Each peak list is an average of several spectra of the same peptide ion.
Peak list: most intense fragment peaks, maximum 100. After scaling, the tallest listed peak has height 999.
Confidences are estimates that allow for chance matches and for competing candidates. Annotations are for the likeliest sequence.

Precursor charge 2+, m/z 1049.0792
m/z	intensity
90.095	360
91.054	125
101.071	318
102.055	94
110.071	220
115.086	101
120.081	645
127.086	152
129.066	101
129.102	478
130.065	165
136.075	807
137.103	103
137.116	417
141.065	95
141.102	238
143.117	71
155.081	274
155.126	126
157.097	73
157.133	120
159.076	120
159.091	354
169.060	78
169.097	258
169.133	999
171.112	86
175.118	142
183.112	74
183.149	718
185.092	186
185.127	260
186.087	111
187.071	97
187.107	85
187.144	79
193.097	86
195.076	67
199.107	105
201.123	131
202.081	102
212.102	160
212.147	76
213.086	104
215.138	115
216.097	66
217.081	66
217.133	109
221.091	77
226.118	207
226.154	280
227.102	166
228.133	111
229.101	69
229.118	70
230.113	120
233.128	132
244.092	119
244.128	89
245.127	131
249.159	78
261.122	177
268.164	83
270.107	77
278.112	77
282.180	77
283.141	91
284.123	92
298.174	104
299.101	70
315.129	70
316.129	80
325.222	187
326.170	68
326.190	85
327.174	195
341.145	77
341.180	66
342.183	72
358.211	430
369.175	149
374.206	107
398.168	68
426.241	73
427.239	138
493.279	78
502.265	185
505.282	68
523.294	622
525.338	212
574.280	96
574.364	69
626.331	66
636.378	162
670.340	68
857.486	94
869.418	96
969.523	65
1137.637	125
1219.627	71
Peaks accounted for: 155.126 is y1 | 327.174 is y3 | 426.241 is y4 | 523.294 is y5 | 636.378 is y6 | 1137.637 is y10 | 157.097 is b2 | 137.116 is y1-H2O | 505.282 is y5-H2O | 129.102 is a2 | 226.154 is a3 | 358.211 is int PIF | 369.175 is int PVGD | 374.206 is int PYL | 398.168 is int FYS | 502.265 is int PYLQ | 101.071 is imm. Q | 120.081 is imm. F | 136.075 is imm. Y
Ranking:
- VGPVPIFYSPYLQLPVGDK(+8.01)	strong, 90%
Monoisotopic mass: 2096.1438 Da; Cleavages seen: 7 of 18; Protein: LPS-assembly protein LptD (lptD, P31554); Protein positions: 205-223; Protein's organism: Escherichia coli

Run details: Material from Escherichia coli was analysed. Fragmentation type: HCD.